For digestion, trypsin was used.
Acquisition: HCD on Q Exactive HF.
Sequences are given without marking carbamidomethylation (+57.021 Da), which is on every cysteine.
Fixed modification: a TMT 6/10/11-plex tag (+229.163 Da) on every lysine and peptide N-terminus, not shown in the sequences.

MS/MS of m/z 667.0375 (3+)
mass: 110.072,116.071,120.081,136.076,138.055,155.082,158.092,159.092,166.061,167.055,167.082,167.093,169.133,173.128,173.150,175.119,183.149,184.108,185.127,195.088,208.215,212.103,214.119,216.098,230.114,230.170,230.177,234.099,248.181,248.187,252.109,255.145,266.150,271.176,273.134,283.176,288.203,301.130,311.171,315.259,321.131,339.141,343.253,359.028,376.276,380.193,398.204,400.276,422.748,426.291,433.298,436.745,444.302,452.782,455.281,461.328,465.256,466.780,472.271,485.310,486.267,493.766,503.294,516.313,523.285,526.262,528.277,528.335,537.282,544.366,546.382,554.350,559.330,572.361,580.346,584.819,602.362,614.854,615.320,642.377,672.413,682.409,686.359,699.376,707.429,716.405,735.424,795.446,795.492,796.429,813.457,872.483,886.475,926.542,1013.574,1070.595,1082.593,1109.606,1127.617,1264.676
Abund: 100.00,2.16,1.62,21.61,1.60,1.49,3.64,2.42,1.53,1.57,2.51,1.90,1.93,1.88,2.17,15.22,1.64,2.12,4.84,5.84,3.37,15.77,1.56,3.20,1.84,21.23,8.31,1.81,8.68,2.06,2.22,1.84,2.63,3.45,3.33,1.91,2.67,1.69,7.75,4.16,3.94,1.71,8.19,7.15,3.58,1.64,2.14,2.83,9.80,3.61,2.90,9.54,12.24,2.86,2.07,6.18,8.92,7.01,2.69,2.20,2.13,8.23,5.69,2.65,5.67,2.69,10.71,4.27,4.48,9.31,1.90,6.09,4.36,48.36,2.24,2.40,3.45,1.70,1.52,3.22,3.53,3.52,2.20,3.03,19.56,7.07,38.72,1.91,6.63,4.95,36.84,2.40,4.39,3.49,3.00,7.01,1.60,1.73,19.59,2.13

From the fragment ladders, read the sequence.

The neutral mass is 1998.091 Da for the 3+ precursor at m/z 667.0375.

y series, read from the C-terminus, beginning at water plus a proton (19.018):
y1 175.119: +156.101 = R
y2 288.203: +113.084 = L/I
y4 503.294: +215.091 = possibly N + T, or Q + S (order not shown)
y5 602.362: +99.068 = V
y6 716.405: +114.043 = N
y7 813.457: +97.052 = P
y8 926.542: +113.085 = L/I
y9 1013.574: +87.032 = S
y10 1070.595: +57.021 = G
y11 1127.617: +57.022 = G
y12 1264.676: +137.059 = H
Last y -> MH+ (whole peptide): 734.42 = a stretch of undetermined residues

In the b series, reading runs from the N-terminus and begins at a proton (1.007):
b1 343.253: +342.246 = L/I with the terminal +229.16
b2 444.302: +101.049 = T
b3 572.361: +128.059 = Q
b4 735.424: +163.063 = Y
b5 872.483: +137.059 = H

That gives LTQYHGGSLPNV[215.091]LR; these steps do not settle the rest. Read L as L or I.

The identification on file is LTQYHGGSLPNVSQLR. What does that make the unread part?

The gap of 215.091 is SQ, calculated 215.091.
Calculated mass 1998.085 Da; observed 1998.091 Da.

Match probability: 99%
Ion assignments: 110.072 immonium H, 136.076 immonium Y, 158.092 y1-NH3+, 167.093 int. HG-CO, 175.119 y1+, 184.108 int. PN-CO, 195.088 int. HG, 212.103 int. PN, 214.119 int. NV, 216.098 int. SQ, 230.114 int. TQ, 230.170 tag ion, 252.109 int. HGG, 271.176 y2-NH3+, 273.134 int. YH-CO, 288.203 y2+, 301.130 int. YH, 311.171 int. PNV, 315.259 a1+, 339.141 int. HGGS, 343.253 b1+, 398.204 int. PNVS, 426.291 b2-H2O+, 436.745 b5++, 444.302 b2+, 465.256 b6++, 486.267 y4-NH3+, 493.766 b7++, 503.294 y4+, 526.262 int. PNVSQ, 528.277 b8-H2O++, 537.282 b8++, 544.366 a3+, 554.350 b3-H2O+, 572.361 b3+, 584.819 b9-H2O++, 602.362 y5+, 699.376 b11++, 707.429 a4+, 716.405 y6+, 735.424 b4+, 795.446 y7-H2O+, 796.429 y7-NH3+, 813.457 y7+, 872.483 b5+, 926.542 y8+, 1013.574 y9+, 1070.595 y10+, 1109.606 y11-H2O+, 1127.617 y11+, 1264.676 y12+